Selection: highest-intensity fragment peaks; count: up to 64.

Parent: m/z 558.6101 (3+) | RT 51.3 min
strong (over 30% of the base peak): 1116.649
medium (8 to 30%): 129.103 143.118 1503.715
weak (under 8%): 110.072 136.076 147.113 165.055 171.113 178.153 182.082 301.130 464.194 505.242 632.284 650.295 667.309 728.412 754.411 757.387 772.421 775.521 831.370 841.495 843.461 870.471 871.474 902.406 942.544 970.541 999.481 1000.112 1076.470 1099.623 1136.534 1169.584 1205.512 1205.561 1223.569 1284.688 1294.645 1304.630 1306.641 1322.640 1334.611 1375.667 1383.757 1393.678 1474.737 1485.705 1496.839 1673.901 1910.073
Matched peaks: 182.082 is y(1); 505.242 is y(4); 831.370 is y(6); 902.406 is y(7); 1076.470 is y(9); 1205.512 is y(10); 667.309 is y(11)++; 1503.715 is y(13); 171.113 is b(2); 772.421 is b(8); 843.461 is b(9); 1169.584 is b(11); 1306.641 is b(12); 1393.678 is b(13); 650.295 is y(5)-H2O; 1485.705 is y(13)-H2O; 754.411 is b(8)-H2O; 1375.667 is b(13)-H2O; 1474.737 is b(14)-H2O; 143.118 is a(2); 464.194 is int. YYH; 110.072 is imm(H); 136.076 is imm(Y)
Top candidate: GIGIKESSAYYHSVY
Conf.: very strong, 99%
Mods: none
Chemical formula: C77H112N18O24
Calculated monoisotopic mass: 1672.8097 Da
Error: -0.7 ppm
Matched intensity: 33%
Backbone bonds with an ion: 10 of 14
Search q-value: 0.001
Source protein: DNA-binding protein RFX6 (RFX6, Q8HWS3)
Residues: 194-208
Taxon: Homo sapiens
Neutral mass: 1672.808 Da

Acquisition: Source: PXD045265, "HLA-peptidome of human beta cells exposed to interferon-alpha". Sample from Homo sapiens. Conditions of this sample: strain: ECN90 beta-cell line; material: pancreatic beta cells; treatment: interferon-alpha; fraction: odd HPLC fractions pool. The workflow contained no protease digestion step. MS/MS acquired on Q Exactive HF.